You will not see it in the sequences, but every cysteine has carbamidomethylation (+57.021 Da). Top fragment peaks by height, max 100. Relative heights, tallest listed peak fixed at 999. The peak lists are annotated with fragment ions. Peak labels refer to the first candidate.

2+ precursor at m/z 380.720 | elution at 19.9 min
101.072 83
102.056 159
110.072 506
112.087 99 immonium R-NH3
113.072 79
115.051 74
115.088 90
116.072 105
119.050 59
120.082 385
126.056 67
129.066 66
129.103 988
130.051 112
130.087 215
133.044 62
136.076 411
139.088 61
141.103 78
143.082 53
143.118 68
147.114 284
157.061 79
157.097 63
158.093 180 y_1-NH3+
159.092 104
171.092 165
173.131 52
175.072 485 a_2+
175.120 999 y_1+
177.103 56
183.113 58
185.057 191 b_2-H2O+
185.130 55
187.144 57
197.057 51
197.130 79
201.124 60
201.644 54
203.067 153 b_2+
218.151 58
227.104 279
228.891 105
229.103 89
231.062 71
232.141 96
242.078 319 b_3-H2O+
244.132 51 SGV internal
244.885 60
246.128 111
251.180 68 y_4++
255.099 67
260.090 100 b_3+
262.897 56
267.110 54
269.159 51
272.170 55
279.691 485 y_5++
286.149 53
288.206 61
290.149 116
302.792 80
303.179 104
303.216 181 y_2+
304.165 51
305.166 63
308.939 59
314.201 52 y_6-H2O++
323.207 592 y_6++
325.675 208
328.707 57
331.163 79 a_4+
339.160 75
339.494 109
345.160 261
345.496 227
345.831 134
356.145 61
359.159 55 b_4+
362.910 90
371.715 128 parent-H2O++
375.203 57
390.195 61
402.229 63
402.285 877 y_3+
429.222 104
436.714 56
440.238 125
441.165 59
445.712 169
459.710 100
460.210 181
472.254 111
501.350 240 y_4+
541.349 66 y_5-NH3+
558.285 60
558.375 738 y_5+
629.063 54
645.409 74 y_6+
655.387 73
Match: DSGVVKR
Confidence in the match: moderate, 70%
Close rivals: anything else (very low, 30%)
Measured neutral mass: 759.425 Da

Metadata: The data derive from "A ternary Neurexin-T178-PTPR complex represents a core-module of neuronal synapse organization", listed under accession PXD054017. The study covers Mus musculus and Rattus norvegicus. The digest was prepared with trypsin. For these spectra the fragmentation method was HCD.